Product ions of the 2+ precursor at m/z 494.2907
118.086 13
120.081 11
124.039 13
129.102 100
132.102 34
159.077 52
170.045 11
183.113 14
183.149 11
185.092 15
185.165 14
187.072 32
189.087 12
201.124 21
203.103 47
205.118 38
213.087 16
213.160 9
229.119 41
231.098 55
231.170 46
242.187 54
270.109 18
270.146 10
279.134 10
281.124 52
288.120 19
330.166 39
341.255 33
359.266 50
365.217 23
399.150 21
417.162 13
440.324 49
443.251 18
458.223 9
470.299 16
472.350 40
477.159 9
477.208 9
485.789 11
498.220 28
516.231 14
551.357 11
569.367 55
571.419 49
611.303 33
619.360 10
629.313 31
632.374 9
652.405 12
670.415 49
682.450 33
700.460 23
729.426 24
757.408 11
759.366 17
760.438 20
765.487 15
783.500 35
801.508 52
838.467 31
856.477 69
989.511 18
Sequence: GETEVLKVI
ID confidence: 99%
Modifications: none
Molecular formula: C44H78N10O15
Calculated mass: 986.5648 Da
Error: +2.1 ppm
Explained intensity: 64%
Precursor neutral mass: 986.567 Da
Residues whose order the peaks leave open: G1-E2
Annotation: 132.102 [y(1)], 231.170 [y(2)], 359.266 [y(3)], 472.350 [y(4)], 571.419 [y(5)], 700.460 [y(6)], 801.508 [y(7)], 187.072 [b(2)], 288.120 [b(3)], 417.162 [b(4)], 516.231 [b(5)], 629.313 [b(6)], 757.408 [b(7)], 856.477 [b(8)], 213.160 [y(2)-H2O], 341.255 [y(3)-H2O], 682.450 [y(6)-H2O], 783.500 [y(7)-H2O], 270.109 [b(3)-H2O], 399.150 [b(4)-H2O], 498.220 [b(5)-H2O], 611.303 [b(6)-H2O], 838.467 [b(8)-H2O], 159.077 [a(2)], 201.124 [internal EV-CO], 203.103 [internal ET-CO], 213.087 [internal ET-H2O], 229.119 [internal EV], 231.098 [internal ET], 242.187 [internal LK], 330.166 [internal TEV], 440.324 [internal VLKV], 443.251 [internal TEVL], 470.299 [internal EVLK]

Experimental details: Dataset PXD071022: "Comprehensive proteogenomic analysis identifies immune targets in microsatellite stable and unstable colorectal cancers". Organism(s): Homo sapiens. Experimental condition: material: primary tumor tissue (large intestine); clinical group: mucinous adenocarcinoma; extract: HLA class I peptides (W6/32 immunoprecipitation). Sample preparation did not include digestion with a protease. Instrument of acquisition: Orbitrap Ascend.